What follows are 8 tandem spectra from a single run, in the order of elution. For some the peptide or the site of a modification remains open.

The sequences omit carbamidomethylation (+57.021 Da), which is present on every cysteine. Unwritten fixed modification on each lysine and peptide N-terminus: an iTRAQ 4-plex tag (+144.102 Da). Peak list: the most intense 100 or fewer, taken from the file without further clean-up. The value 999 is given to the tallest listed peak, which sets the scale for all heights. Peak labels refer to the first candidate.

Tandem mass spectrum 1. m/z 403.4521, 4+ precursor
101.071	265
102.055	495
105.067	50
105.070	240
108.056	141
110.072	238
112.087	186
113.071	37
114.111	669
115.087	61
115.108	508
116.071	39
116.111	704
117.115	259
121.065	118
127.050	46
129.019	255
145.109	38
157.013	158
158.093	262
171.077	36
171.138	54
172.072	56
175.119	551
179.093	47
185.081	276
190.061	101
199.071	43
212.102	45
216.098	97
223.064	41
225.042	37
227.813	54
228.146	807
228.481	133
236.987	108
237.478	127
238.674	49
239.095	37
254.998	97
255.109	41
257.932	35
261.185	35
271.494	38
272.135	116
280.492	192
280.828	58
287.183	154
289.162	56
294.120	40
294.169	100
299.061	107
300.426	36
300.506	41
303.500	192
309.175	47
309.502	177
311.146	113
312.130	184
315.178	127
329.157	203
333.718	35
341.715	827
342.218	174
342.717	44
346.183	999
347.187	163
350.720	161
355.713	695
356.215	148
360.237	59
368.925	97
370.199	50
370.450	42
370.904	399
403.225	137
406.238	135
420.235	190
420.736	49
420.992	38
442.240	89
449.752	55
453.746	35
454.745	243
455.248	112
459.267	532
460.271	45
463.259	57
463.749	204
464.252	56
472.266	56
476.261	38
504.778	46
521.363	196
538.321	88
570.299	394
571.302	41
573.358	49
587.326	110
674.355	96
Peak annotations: 101.071 -> immonium Q, 102.055 -> immonium E, 110.072 -> immonium H, 112.087 -> immonium R-NH3, 114.111 -> reporter ion, 115.108 -> reporter ion, 116.111 -> reporter ion, 117.115 -> reporter ion, 145.109 -> tag ion, 158.093 -> y1-NH3, 175.119 -> y1, 272.135 -> y2-NH3, 287.183 -> b3-H3PO4^2+, 289.162 -> y2, 294.169 -> y5^2+, 329.157 -> y3-NH3, 346.183 -> y3, 347.187 -> y3 isotope, 355.713 -> b4-H3PO4^2+, 356.215 -> b4-H3PO4^2+ isotope, 420.235 -> b5-H3PO4^2+, 420.736 -> b5-H3PO4^2+ isotope, 442.240 -> y4-NH3, 459.267 -> y4, 460.271 -> y4 isotope, 463.749 -> b6-H3PO4^2+, 464.252 -> b6-H3PO4^2+ isotope, 570.299 -> y5-NH3, 571.302 -> y5-NH3 isotope, 573.358 -> b3-H3PO4, 587.326 -> y5, 674.355 -> y6
Putative peptide: SKS[Phospho]HESQLGNR
Chance of being right: 80%
Other candidates: S[Phospho]KSHESQLGNR (prob. 15%)

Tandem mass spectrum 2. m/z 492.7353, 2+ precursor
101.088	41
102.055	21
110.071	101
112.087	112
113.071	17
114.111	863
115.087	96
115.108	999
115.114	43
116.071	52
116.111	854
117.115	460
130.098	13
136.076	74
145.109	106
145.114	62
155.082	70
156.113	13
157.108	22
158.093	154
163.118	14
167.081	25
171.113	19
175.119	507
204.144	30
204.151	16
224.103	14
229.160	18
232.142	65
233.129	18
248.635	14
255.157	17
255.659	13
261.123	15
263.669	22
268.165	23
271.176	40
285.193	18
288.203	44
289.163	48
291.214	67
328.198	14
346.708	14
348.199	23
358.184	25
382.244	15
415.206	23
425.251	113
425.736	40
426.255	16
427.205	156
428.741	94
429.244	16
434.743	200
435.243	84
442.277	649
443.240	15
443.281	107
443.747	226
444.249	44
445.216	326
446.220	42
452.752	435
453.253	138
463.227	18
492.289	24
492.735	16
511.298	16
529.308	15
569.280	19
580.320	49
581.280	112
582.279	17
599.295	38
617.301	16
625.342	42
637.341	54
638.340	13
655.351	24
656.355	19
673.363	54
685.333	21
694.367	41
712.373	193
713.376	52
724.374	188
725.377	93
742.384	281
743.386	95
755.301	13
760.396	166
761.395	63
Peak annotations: 112.087 -> immonium R-NH3, 114.111 -> reporter ion, 115.108 -> reporter ion, 115.114 -> reporter ion, 116.111 -> reporter ion, 117.115 -> reporter ion, 145.109 -> tag ion, 155.082 -> int. PG, 157.108 -> y1-H2O, 158.093 -> y1-NH3, 171.113 -> int. GL, 175.119 -> y1, 204.144 -> a1, 232.142 -> b1, 268.165 -> int. PGL, 271.176 -> y2-NH3, 288.203 -> y2, 289.163 -> b2, 328.198 -> y3-NH3, 358.184 -> b3-H3PO4, 425.251 -> y4-NH3, 426.255 -> y4-NH3 isotope, 442.277 -> y4, 443.281 -> y4 isotope, 443.747 -> precursor-H3PO4^2+, 444.249 -> precursor-H3PO4^2+ isotope, 445.216 -> b4-H3PO4, 446.220 -> b4-H3PO4 isotope, 492.735 -> precursor^2+, 511.298 -> y5-H2O, 529.308 -> y5, 599.295 -> b6-H3PO4, 655.351 -> y7-H3PO4, 656.355 -> y7-H3PO4 isotope, 712.373 -> b7-H3PO4, 713.376 -> b7-H3PO4 isotope
Putative peptide: SGS[Phospho]SPGLR
Chance of being right: 55%
Other candidates: SGSS[Phospho]PGLR (prob. 40%)

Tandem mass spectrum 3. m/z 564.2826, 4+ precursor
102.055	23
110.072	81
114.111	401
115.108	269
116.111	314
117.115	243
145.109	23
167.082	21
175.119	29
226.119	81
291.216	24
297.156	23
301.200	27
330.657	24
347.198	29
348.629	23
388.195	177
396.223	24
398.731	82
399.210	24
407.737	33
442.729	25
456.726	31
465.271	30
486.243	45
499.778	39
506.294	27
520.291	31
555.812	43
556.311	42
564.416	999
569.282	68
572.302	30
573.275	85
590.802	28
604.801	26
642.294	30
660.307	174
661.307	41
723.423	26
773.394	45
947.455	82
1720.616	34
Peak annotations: 110.072 -> immonium H, 114.111 -> reporter ion, 115.108 -> reporter ion, 116.111 -> reporter ion, 117.115 -> reporter ion, 145.109 -> tag ion, 175.119 -> y1, 226.119 -> int. PQ, 297.156 -> int. PQA, 330.657 -> y6^2+, 388.195 -> b3-H3PO4, 396.223 -> int. PQAV, 399.210 -> y3, 407.737 -> b6-H3PO4^2+, 456.726 -> b6^2+, 486.243 -> y4, 520.291 -> b8-H3PO4^2+, 555.812 -> b9-H3PO4^2+, 556.311 -> b9-H3PO4^2+ isotope, 569.282 -> b8^2+, 573.275 -> y5, 604.801 -> b9^2+, 642.294 -> y6-H2O, 660.307 -> y6, 661.307 -> y6 isotope, 723.423 -> int. PGKPQA, 773.394 -> y7, 947.455 -> y9
Putative peptide: SSS[Phospho]PGKPQAVSSLSSSHSR
Chance of being right: 60%
Other candidates: SS[Phospho]SPGKPQAVSSLSSSHSR (prob. 20%); S[Phospho]SSPGKPQAVSSLSSSHSR (prob. 15%)

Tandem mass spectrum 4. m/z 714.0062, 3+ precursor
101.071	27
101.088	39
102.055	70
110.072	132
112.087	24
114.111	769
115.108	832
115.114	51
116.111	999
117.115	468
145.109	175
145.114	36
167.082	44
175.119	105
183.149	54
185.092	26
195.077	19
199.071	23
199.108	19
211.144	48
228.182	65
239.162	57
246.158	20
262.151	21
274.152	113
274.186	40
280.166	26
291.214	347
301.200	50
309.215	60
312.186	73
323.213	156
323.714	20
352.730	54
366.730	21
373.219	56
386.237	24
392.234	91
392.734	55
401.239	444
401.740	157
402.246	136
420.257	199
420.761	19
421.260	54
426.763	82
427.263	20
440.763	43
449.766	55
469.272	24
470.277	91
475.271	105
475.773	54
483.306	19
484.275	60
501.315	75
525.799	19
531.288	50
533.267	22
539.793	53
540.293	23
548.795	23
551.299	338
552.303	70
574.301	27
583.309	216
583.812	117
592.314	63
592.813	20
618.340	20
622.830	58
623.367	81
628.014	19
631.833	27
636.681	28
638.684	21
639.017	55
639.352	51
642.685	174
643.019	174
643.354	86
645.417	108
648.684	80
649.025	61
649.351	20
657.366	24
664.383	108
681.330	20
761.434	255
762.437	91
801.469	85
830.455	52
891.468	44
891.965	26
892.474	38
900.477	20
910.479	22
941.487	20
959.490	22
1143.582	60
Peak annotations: 102.055 -> immonium E, 114.111 -> reporter ion, 115.108 -> reporter ion, 115.114 -> reporter ion, 116.111 -> reporter ion, 117.115 -> reporter ion, 145.109 -> tag ion, 167.082 -> int. PS-H2O, 183.149 -> int. PL-CO, 185.092 -> int. PS, 211.144 -> int. PL, 246.158 -> a1, 274.152 -> b1, 274.186 -> y1-NH3, 291.214 -> y1, 323.213 -> b3^2+, 323.714 -> b3^2+ isotope, 366.730 -> b4^2+, 373.219 -> b2, 401.239 -> b5-H3PO4^2+, 401.740 -> b5-H3PO4^2+ isotope, 402.246 -> y2-H2O, 420.257 -> y2, 421.260 -> y2 isotope, 449.766 -> b6-H3PO4^2+, 533.267 -> b7-H2O^2+, 551.299 -> y3, 552.303 -> y3 isotope, 645.417 -> b3, 664.383 -> y4, 761.434 -> y5, 762.437 -> y5 isotope, 801.469 -> b5-H3PO4, 830.455 -> y6-H3PO4, 959.490 -> y7-H3PO4, 1143.582 -> y9-H3PO4
Putative peptide: EVKSS[Phospho]PSES[Phospho]PLMEK
Chance of being right: 50%
Other candidates: EVKSS[Phospho]PS[Phospho]ESPLMEK (prob. 45%)

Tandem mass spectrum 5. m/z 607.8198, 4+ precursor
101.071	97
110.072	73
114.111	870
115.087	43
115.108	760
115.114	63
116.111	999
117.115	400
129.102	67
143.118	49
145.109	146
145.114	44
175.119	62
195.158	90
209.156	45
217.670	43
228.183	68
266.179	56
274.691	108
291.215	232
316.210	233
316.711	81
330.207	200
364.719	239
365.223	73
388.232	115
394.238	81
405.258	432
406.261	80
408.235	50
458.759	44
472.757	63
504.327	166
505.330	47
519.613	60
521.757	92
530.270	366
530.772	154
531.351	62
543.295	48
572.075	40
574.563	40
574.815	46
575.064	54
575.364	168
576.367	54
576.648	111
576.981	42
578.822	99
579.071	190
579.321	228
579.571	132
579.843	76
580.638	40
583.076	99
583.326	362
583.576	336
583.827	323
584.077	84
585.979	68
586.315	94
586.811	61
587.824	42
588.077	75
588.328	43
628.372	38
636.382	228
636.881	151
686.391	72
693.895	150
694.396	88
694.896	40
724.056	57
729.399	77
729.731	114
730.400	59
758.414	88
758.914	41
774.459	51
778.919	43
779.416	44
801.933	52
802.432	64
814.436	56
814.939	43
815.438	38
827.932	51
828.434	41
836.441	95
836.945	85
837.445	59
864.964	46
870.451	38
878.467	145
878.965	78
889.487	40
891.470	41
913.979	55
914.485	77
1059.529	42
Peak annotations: 101.071 -> immonium Q, 114.111 -> reporter ion, 115.108 -> reporter ion, 115.114 -> reporter ion, 116.111 -> reporter ion, 117.115 -> reporter ion, 145.109 -> tag ion, 209.156 -> b1^2+, 266.179 -> b2^2+, 291.215 -> y1, 330.207 -> b3^2+, 364.719 -> b4-H3PO4^2+, 365.223 -> b4-H3PO4^2+ isotope, 388.232 -> y2-NH3, 405.258 -> y2, 406.261 -> y2 isotope, 408.235 -> b5-H3PO4^2+, 472.757 -> b6-H3PO4^2+, 504.327 -> y3, 505.330 -> y3 isotope, 530.270 -> b7-H3PO4^2+, 530.772 -> b7-H3PO4^2+ isotope, 531.351 -> b2, 575.364 -> y4, 576.367 -> y4 isotope, 579.843 -> y9^2+, 583.326 -> precursor-H3PO4^4+, 583.576 -> precursor-H3PO4^4+ isotope, 583.827 -> precursor-H3PO4^4+ 2nd isotope, 584.077 -> precursor-H3PO4^4+ 3rd isotope, 636.382 -> y10^2+, 636.881 -> y10^2+ isotope, 686.391 -> y5-NH3, 693.895 -> y11^2+, 694.396 -> y11^2+ isotope, 694.896 -> y11^2+ 2nd isotope, 758.414 -> y12^2+, 758.914 -> y12^2+ isotope, 774.459 -> y6, 778.919 -> b11-H3PO4^2+, 779.416 -> b11-H3PO4^2+ isotope, 801.933 -> y13^2+, 802.432 -> y13^2+ isotope, 814.436 -> b12-H3PO4^2+, 814.939 -> b12-H3PO4^2+ isotope, 815.438 -> b12-H3PO4^2+ 2nd isotope, 836.441 -> y14-H3PO4^2+, 836.945 -> y14-H3PO4^2+ isotope, 837.445 -> y14-H3PO4^2+ 2nd isotope, 878.467 -> b13-H3PO4^2+, 878.965 -> b13-H3PO4^2+ isotope, 889.487 -> y7, 913.979 -> b14-H3PO4^2+, 914.485 -> b14-H3PO4^2+ isotope, 1059.529 -> b7-H3PO4
Putative peptide: KNQS[Phospho]SEDILRDAQAVNK
Chance of being right: 95%
Order not shown by the fragments: L9-R10, A12-Q13

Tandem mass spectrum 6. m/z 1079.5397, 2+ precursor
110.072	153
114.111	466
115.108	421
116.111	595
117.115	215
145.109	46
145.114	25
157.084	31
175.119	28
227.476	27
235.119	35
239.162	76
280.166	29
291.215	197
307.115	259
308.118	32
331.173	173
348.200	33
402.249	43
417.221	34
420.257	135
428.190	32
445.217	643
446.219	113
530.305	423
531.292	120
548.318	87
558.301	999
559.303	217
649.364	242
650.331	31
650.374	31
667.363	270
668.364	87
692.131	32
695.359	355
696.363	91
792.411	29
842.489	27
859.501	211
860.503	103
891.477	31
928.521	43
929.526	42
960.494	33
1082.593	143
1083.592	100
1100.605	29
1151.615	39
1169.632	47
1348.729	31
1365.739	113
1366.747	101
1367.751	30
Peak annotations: 110.072 -> immonium H, 114.111 -> reporter ion, 115.108 -> reporter ion, 116.111 -> reporter ion, 117.115 -> reporter ion, 145.109 -> tag ion, 235.119 -> int. HP, 291.215 -> y1, 331.173 -> b2, 402.249 -> y2-H2O, 417.221 -> a3, 420.257 -> y2, 428.190 -> b3-NH3, 445.217 -> b3, 446.219 -> b3 isotope, 530.305 -> y3-H2O, 531.292 -> y3-NH3, 548.318 -> y3, 558.301 -> b4, 559.303 -> b4 isotope, 649.364 -> y4, 667.363 -> a5, 668.364 -> a5 isotope, 695.359 -> b5, 696.363 -> b5 isotope, 792.411 -> b6, 859.501 -> y6, 860.503 -> y6 isotope, 891.477 -> b7, 928.521 -> y7-H3PO4, 929.526 -> y7-H3PO4 isotope, 960.494 -> b8-H2O, 1082.593 -> y9-H3PO4, 1083.592 -> y9-H3PO4 isotope, 1169.632 -> y10-H3PO4, 1365.739 -> y12-H3PO4, 1366.747 -> y12-H3PO4 isotope, 1367.751 -> y12-H3PO4 2nd isotope
Putative peptide: ADNLHPVSPGS[Phospho]PLTQEK
Chance of being right: 80%
Other candidates: ADNLHPVS[Phospho]PGSPLTQEK (prob. 20%)

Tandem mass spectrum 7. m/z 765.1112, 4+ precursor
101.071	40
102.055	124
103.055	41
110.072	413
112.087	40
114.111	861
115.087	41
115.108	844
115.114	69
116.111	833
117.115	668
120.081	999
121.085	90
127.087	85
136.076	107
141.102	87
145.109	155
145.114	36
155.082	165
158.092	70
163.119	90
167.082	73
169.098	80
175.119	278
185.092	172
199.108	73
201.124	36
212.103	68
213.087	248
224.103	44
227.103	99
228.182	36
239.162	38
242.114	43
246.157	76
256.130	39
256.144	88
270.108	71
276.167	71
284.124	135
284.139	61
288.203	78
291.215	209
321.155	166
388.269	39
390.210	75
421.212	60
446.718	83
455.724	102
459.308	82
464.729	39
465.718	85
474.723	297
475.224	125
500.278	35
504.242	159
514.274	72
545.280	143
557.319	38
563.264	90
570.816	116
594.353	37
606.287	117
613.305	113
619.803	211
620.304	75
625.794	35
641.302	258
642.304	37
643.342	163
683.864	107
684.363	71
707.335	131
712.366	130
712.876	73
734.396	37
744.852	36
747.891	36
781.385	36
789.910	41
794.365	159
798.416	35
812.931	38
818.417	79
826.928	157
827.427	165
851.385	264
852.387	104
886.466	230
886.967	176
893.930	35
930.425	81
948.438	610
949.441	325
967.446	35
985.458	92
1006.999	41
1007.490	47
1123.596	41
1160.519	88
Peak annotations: 102.055 -> immonium E, 112.087 -> immonium R-NH3, 114.111 -> reporter ion, 115.108 -> reporter ion, 115.114 -> reporter ion, 116.111 -> reporter ion, 117.115 -> reporter ion, 120.081 -> immonium F, 121.085 -> immonium F isotope, 127.087 -> int. PG-CO, 145.109 -> tag ion, 155.082 -> int. PG, 158.092 -> y1-NH3, 175.119 -> y1, 185.092 -> int. PD-CO, 199.108 -> int. PE-CO, 213.087 -> int. PD, 224.103 -> int. PGS-H2O, 227.103 -> int. PE, 242.114 -> int. PGS, 270.108 -> int. DPG, 276.167 -> y2, 284.124 -> int. PEG, 390.210 -> y3, 465.718 -> y9-H2O^2+, 474.723 -> y9^2+, 475.224 -> y9^2+ isotope, 514.274 -> b8-H3PO4^2+, 545.280 -> b3, 563.264 -> b8^2+, 570.816 -> b9-H3PO4^2+, 606.287 -> y5, 619.803 -> b9^2+, 620.304 -> b9^2+ isotope, 683.864 -> b11-H3PO4^2+, 684.363 -> b11-H3PO4^2+ isotope, 707.335 -> y6, 747.891 -> b13-H3PO4^2+, 794.365 -> y7, 798.416 -> b14-H3PO4^2+, 826.928 -> b15-H3PO4^2+, 827.427 -> b15-H3PO4^2+ isotope, 851.385 -> y8, 852.387 -> y8 isotope, 930.425 -> y9-H2O, 948.438 -> y9, 949.441 -> y9 isotope, 1160.519 -> y11
Putative peptide: REDSRGS[Phospho]LIPEGATGFPDPGSTSENTR
Chance of being right: 55%
Other candidates: REDS[Phospho]RGSLIPEGATGFPDPGSTSENTR (prob. 40%)

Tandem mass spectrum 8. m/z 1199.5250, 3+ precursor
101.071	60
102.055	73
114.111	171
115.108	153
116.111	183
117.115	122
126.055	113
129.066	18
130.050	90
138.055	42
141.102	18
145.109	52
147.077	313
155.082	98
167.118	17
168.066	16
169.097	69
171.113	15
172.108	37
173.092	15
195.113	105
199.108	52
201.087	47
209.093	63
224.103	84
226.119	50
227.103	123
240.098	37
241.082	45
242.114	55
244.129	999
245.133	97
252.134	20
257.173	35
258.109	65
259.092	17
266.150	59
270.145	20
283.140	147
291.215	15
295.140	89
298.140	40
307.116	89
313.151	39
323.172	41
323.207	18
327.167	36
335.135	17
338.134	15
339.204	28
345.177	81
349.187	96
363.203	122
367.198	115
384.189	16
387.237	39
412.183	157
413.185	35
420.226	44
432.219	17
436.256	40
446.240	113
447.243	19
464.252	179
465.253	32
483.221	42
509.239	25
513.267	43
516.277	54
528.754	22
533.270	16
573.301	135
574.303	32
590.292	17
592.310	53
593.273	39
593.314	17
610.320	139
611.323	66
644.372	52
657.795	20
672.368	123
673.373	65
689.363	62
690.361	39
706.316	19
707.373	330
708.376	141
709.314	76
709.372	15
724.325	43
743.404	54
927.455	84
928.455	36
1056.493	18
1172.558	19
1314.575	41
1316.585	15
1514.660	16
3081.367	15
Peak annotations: 101.071 -> immonium Q, 102.055 -> immonium E, 114.111 -> reporter ion, 115.108 -> reporter ion, 116.111 -> reporter ion, 117.115 -> reporter ion, 129.066 -> y1-H2O, 130.050 -> y1-NH3, 141.102 -> int. AP-CO, 145.109 -> tag ion, 147.077 -> y1, 155.082 -> int. PG, 167.118 -> int. PP-CO, 169.097 -> int. AP, 171.113 -> int. VA, 173.092 -> int. AT, 195.113 -> int. PP, 199.108 -> int. TP, 201.087 -> int. EA, 224.103 -> int. PGS-H2O, 226.119 -> y2-H2O, 227.103 -> y2-NH3, 240.098 -> int. QE-H2O, 241.082 -> int. EE-H2O, 242.114 -> int. PGS, 244.129 -> y2, 245.133 -> y2 isotope, 252.134 -> int. PAT-H2O, 258.109 -> int. QE, 259.092 -> int. EE, 266.150 -> int. APP, 270.145 -> int. PAT, 283.140 -> int. PGQ, 298.140 -> int. AEP, 313.151 -> int. PGSA, 327.167 -> y3-H2O, 345.177 -> y3, 363.203 -> int. APPP, 367.198 -> int. PPAT, 387.237 -> b2, 412.183 -> int. PGQE, 413.185 -> int. PGQE isotope, 464.252 -> int. PPPAT, 465.253 -> int. PPPAT isotope, 509.239 -> int. PGQEP, 513.267 -> y5, 516.277 -> b3, 573.301 -> b4, 574.303 -> b4 isotope, 592.310 -> y6-H2O, 593.314 -> y6-H2O isotope, 610.320 -> y6, 611.323 -> y6 isotope, 644.372 -> a5, 672.368 -> b5, 673.373 -> b5 isotope, 689.363 -> y7-H2O, 690.361 -> y7-H2O isotope, 707.373 -> y7, 708.376 -> y7 isotope, 743.404 -> b6, 927.455 -> b8-H3PO4, 928.455 -> b8-H3PO4 isotope, 1056.493 -> b9-H3PO4, 1314.575 -> b11-H3PO4, 1514.660 -> b13-H3PO4
Putative peptide: LEEGVAS[Phospho]DEEEAEGAEPGSAPGQEPEAPPPATPQ
Chance of being right: 99%
Order not shown by the fragments: L1-E2, S7-A27, P30-A31

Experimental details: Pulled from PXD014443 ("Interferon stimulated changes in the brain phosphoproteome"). Derived from Mus musculus. Experimental condition: material: primary astrocytes; extract: singly phosphorylated peptides; fraction: 2. Digested with trypsin. The mass spectrometer used for acquisition was Q Exactive.